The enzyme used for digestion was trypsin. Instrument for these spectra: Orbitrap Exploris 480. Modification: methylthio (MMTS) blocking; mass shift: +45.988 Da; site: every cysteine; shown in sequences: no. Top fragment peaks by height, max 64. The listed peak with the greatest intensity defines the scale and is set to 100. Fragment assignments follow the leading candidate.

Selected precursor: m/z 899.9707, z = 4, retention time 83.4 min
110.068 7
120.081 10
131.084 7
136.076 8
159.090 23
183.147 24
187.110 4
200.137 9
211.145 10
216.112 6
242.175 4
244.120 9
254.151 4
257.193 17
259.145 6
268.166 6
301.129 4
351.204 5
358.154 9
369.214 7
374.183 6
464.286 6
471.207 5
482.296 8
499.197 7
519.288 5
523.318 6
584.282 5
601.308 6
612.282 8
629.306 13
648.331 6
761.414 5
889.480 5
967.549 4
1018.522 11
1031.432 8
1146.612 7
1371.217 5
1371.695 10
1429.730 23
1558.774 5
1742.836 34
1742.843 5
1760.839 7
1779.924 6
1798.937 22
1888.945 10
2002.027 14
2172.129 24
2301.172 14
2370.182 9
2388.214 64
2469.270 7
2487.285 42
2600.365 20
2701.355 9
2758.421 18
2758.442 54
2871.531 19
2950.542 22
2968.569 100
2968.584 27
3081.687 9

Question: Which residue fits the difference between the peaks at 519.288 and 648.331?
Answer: The residue mass of glutamate (E) is 129.043, which matches the gap of 129.043.

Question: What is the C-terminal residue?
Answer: It is arginine (R).

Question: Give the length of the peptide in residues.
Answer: The peptide has 33 residues.

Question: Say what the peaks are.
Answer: y5+ at 519.288 | y6+ +E at 648.331 | y7+ +I at 761.414 | y8+ +Q at 889.480 | y9+ +E at 1018.522 | y10+ +K at 1146.612 | y13+ +GPE at 1429.730 | y14+ +E at 1558.774 | y15+ +W[Oxidation] at 1760.839 | y16+ +K at 1888.945 | y17+ +L at 2002.027 | y19+ +GI at 2172.129 | y20+ +E at 2301.172 | y21+ +S at 2388.214 | y22+ +V at 2487.285 | y23+ +L at 2600.365 | y25+ +GT at 2758.421 | y26+ +I at 2871.531 | y27+ +P at 2968.569 | y28+ +I at 3081.687 | b6+ at 629.306 | y15-H2O+ at 1742.836 | y21-H2O+ at 2370.182 | y22-H2O+ at 2469.270 | y25-NH3++ at 1371.217 | y27-H2O+ at 2950.542 | b5-NH3+ at 499.197 | b6-NH3+ at 612.282 | a2+ at 131.084 | a6+ at 601.308 | precursor++ at 1798.937 | internal VS at 187.110 | internal IP at 211.145 | internal PIG at 268.166 | internal WN at 301.129 | internal GWN at 358.154 | internal PIGT at 369.214 | internal PIGTL at 482.296 | Imm-W at 159.090

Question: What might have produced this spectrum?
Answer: SAGWNIPIGTLVSEGILKW[Oxidation]EGPEKEQIESAVSR (prob. 0.90)

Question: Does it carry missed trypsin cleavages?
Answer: Yes, 2; the enzyme did not cut after K18 and K24.